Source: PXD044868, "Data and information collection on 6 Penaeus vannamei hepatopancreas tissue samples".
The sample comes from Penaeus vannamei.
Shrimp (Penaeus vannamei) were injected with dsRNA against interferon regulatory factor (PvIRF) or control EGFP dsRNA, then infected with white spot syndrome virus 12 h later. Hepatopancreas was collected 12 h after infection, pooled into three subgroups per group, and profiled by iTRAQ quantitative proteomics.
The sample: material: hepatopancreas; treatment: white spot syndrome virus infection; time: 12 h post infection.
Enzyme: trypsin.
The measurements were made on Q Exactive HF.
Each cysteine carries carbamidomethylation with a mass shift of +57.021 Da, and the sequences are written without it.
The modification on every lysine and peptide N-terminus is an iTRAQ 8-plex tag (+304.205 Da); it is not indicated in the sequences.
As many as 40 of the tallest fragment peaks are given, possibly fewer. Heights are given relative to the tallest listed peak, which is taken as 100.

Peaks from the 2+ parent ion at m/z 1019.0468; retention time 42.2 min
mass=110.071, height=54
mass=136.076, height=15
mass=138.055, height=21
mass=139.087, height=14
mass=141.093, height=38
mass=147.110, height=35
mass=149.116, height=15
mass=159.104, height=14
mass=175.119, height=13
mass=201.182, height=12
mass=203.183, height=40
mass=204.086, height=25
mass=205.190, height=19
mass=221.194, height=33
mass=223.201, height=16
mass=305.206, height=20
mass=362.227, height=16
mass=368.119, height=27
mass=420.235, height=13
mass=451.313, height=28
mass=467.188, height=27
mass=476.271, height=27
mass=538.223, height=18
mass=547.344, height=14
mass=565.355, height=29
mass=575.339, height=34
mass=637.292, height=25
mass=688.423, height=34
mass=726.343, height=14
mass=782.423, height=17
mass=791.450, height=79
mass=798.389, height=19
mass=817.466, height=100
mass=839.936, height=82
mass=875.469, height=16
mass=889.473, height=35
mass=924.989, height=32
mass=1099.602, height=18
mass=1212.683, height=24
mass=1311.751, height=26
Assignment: GNVLEPQGIVHDDVAVA (firm, 99%)
Theoretical neutral mass: 2036.0845 Da
Error: -2.7 ppm
Explained intensity: 50%
Cleavages seen: 11 of 16
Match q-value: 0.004
Protein match: Uncharacterized protein (C7M84_007383, A0A3R7QPS5)
Organism: Penaeus vannamei
Precursor neutral mass: 2036.079 Da
Peak identities:
817.466,b5
839.936,b13++
110.071,imm(H)
889.473,b14++
575.339,b3
688.423,b4
924.989,b15++
368.119,internal HDD
476.271,b2
467.188,internal VHDD
1311.751,b10
1212.683,b9
1099.602,b8
782.423,b12++
726.343,y7
547.344,a3